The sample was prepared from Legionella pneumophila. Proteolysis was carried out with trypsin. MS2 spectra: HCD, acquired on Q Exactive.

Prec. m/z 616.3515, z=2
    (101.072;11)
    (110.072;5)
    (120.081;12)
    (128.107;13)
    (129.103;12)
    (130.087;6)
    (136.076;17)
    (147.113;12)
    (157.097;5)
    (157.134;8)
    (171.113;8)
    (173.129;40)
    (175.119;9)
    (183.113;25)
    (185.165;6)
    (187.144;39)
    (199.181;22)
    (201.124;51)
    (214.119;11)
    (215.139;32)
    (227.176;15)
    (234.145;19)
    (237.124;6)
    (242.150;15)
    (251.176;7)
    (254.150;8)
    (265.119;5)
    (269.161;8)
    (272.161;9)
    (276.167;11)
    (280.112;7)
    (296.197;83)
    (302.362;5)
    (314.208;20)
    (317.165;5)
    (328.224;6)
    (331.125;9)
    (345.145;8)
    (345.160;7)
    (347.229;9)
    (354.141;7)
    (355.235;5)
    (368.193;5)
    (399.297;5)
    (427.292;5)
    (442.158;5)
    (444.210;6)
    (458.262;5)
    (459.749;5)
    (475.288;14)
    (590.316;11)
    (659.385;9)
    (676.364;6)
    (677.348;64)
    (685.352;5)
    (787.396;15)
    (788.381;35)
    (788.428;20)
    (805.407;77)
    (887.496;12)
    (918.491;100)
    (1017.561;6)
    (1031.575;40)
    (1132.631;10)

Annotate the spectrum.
{"147.113": "y1+ +K", "234.145": "y2+ +S", "347.229": "y3+ +L", "475.288": "y4+ +Q", "590.316": "y5+ +D", "677.348": "y6+ +S", "805.407": "y7+ +Q", "918.491": "y8+ +L", "459.749": "y8++", "1031.575": "y9+ +I", "1132.631": "y10+ +T", "201.124": "b2+ +VT", "314.208": "b3+ +I", "427.292": "b4+ +L", "129.103": "y1-H2O+", "130.087": "y1-NH3+", "458.262": "y4-NH3+", "787.396": "y7-H2O+", "788.381": "y7-NH3+", "183.113": "b2-H2O+", "296.197": "b3-H2O+", "173.129": "a2+", "399.297": "a4+", "187.144": "internal-TI-CO", "199.181": "internal-IL-CO", "215.139": "internal-TI", "227.176": "internal-IL", "242.150": "internal-LQ", "328.224": "internal-TIL", "331.125": "internal-QSD", "355.235": "internal-ILQ", "444.210": "internal-LQSD", "101.072": "Imm-Q"}

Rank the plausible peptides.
{"VTILQSDQLSK": "99%"}

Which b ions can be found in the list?
b2, b3 and b4.

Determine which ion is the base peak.
m/z 918.491 represents y8+, namely the last 8 residues (LQSDQLSK), charge 1+.